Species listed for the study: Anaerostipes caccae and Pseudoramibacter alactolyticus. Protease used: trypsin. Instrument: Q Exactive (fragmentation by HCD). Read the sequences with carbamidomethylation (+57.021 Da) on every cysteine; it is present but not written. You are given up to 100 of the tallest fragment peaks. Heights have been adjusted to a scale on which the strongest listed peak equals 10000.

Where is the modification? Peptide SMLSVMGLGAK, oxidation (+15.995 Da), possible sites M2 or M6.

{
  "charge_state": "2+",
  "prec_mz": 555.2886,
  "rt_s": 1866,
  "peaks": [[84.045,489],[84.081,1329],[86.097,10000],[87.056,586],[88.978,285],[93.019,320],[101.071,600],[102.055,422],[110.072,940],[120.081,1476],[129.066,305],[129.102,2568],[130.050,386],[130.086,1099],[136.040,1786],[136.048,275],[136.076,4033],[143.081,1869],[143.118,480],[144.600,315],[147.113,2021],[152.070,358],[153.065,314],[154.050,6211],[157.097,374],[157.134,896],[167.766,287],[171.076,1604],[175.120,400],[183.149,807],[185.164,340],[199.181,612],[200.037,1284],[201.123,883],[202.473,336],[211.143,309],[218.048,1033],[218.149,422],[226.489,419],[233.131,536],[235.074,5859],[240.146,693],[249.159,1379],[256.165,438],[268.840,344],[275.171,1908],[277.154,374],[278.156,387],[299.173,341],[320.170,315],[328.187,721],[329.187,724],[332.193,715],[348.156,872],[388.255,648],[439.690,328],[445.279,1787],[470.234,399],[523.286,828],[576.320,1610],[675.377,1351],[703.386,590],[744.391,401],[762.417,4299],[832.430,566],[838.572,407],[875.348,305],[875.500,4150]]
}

Compatible with b2 at 235.074, y8 at 762.417 and y9 at 875.500: M2. Not compatible: M6. The site of modification is M2; the peptide is SM(ox)LSVMGLGAK.

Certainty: 99%
Annotated peaks:
m/z 84.08: immonium K-NH3
m/z 86.10: immonium L/I
m/z 101.07: internal GA-CO
m/z 129.07: internal GA
m/z 129.10: y1-H2O
m/z 130.09: y1-NH3
m/z 147.11: y1
m/z 171.08: b2-CH4SO
m/z 201.12: y2-NH3
m/z 218.15: y2
m/z 235.07: b2
m/z 275.17: y3
m/z 299.17: internal GLGA
m/z 348.16: b3
m/z 388.26: y4
m/z 445.28: y5
m/z 523.29: p-CH4SO^2
m/z 576.32: y6
m/z 762.42: y8
m/z 875.50: y9